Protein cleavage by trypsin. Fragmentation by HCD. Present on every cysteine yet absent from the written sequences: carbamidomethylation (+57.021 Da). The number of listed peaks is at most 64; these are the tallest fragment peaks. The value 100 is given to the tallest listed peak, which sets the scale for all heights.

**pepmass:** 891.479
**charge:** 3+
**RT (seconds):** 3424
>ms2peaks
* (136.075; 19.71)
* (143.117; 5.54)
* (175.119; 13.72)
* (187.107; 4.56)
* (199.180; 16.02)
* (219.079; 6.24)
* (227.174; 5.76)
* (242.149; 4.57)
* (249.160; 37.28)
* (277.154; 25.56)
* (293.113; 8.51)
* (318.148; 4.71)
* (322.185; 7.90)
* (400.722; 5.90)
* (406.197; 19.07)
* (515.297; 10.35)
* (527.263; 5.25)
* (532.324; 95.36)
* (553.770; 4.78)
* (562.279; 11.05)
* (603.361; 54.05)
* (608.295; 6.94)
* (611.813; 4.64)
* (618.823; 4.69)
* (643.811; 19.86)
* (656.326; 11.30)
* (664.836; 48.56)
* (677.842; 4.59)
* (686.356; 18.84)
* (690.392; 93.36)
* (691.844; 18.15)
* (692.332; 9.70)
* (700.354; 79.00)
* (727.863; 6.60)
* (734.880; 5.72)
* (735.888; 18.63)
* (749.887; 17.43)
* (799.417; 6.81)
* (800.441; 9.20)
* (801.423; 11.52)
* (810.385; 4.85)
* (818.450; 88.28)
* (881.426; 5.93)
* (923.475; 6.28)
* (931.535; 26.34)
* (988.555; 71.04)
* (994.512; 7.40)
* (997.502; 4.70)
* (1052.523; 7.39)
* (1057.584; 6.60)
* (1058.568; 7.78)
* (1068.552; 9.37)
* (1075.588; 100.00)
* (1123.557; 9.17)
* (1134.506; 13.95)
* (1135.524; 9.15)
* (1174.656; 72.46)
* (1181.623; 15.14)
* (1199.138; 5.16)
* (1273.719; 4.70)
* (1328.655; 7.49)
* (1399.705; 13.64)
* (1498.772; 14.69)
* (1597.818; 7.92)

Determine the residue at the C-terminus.
The residue is arginine (R).

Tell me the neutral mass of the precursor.
A neutral mass of 2671.415 Da follows from (m/z − 1.00728) × 3.

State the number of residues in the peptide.
Number of residues: 24.

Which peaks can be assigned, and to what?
{"y1": 175.119, "y2": 322.185, "y4": 532.324, "y5": 603.361, "y6": 690.392, "y7": 818.450, "y8": 931.535, "y9": 988.555, "y10": 1075.588, "y11": 1174.656, "y12": 1273.719, "b2": 277.154, "b3": 406.197, "b8": 997.502, "b9": 1068.552, "b10": 1181.623, "b11": 1328.655, "b11^2": 664.836, "b12": 1399.705, "b12^2": 700.354, "b13": 1498.772, "b13^2": 749.887, "b14^2": 799.417, "y4-NH3": 515.297, "y7-H2O": 800.441, "y7-NH3": 801.423, "y7-H2O^2": 400.722, "y10-H2O": 1057.584, "y10-NH3": 1058.568, "b11-NH3^2": 656.326, "b12-NH3^2": 691.844, "a2": 249.160, "internal VS": 187.107, "internal M[+15.9949]A": 219.079, "internal LQ": 242.149, "internal YE": 293.113, "internal M[+15.9949]AV": 318.148, "imm Y": 136.075}

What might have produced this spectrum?
1) LYELNNLHALM[+15.9949]AVVSGLQSAPIFR	near certain, 99%

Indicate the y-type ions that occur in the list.
y1, y2, y4, y5, y6, y7, y8, y9, y10, y11 and y12.

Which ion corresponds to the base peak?
At m/z 1075.588 the ion is y10, which denotes the last 10 residues (SGLQSAPIFR), charge 1+.